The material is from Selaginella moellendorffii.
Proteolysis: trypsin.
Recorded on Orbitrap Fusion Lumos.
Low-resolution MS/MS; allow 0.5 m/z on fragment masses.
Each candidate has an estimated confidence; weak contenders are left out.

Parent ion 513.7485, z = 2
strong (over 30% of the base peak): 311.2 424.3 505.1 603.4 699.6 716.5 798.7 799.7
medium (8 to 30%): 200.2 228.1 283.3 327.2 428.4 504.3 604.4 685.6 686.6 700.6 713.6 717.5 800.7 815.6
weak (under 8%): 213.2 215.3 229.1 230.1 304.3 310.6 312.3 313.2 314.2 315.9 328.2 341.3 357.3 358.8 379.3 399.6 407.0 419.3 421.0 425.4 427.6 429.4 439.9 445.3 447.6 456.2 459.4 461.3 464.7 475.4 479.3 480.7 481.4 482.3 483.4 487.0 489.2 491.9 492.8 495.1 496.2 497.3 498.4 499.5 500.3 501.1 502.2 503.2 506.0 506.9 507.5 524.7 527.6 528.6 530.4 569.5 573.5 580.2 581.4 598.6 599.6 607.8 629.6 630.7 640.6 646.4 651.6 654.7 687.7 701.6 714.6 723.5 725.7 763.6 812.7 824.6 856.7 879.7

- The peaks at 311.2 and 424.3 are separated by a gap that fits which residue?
  The gap is 113.1, which matches leucine or isoleucine (L/I), residue mass 113.1.

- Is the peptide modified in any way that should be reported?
  No modification to report.

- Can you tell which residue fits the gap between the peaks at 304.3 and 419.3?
  The spacing of 115.0 matches aspartate (D), whose residue mass is 115.0.

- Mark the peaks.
  a2 283.3 | y2 304.3 | b2 311.2 | y3 419.3 | b3 424.3 | b3 13C 425.4 | prec-H2O++ 505.1 | y5 603.4 | y5 13C 604.4 | y6 716.5 | y6 13C 717.5 | b6 723.5

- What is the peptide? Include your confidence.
  FYIPSDER, confident

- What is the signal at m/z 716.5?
  m/z 716.5 is labelled y6, which refers to the last 6 residues (IPSDER), charge 1+.

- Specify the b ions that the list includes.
  b2, b3 and b6.

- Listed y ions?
  y2, y3, y5 and y6.